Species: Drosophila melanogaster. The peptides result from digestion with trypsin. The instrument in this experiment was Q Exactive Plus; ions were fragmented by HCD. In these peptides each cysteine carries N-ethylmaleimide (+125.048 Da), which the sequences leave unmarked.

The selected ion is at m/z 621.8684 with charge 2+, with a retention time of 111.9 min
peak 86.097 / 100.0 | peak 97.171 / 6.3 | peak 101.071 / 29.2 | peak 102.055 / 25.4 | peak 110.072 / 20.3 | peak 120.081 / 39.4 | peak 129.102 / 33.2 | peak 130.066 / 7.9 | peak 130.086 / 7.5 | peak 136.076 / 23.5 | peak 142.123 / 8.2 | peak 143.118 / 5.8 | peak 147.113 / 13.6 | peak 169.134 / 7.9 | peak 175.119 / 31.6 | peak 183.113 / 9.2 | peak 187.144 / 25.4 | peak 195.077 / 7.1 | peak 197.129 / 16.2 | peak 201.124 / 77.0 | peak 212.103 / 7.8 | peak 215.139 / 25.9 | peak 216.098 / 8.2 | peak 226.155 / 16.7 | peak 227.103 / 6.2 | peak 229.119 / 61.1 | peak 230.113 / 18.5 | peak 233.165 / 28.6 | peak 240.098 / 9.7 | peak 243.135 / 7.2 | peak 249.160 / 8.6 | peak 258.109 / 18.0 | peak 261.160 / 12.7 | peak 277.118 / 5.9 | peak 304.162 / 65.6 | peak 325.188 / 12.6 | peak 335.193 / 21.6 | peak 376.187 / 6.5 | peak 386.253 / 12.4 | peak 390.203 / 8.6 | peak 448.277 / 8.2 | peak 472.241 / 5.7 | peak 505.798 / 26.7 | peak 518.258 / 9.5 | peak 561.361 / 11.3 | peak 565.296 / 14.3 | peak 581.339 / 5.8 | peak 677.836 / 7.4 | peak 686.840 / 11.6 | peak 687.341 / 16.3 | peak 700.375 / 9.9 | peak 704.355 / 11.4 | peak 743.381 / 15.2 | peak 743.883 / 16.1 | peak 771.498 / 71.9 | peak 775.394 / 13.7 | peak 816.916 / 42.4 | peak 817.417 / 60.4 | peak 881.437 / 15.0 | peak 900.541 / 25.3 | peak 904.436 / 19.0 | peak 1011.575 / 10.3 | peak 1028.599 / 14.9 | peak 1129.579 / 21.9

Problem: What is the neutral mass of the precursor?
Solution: Multiplying (m/z − 1.00728) by 2 gives a neutral mass of 1241.722 Da.

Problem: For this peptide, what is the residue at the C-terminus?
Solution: Residue: lysine (K).

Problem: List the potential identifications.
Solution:
1. LTQEPILISTK (confidence 0.99)

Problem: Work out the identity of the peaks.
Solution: 86.097 imm L/I, 101.071 imm Q, 102.055 imm E, 129.102 y1-H2O, 130.086 y1-NH3, 147.113 y1, 187.144 a2, 197.129 b2-H2O, 215.139 b2, 325.188 b3-H2O, 335.193 y3, 386.253 y7++, 448.277 y4, 472.241 b4, 505.798 y9-H2O++, 561.361 y5, 771.498 y7, 900.541 y8, 1011.575 y9-NH3, 1028.599 y9
Another precursor seems to contribute: VEFIENPKEASVVDER, charge 3, m/z 620.98; its peaks: 175.119 y1, 229.119 b2, 304.162 y2, 376.187 b3, 518.258 y4, 704.355 y6, 775.394 y7, 904.436 y8, 1129.579 y10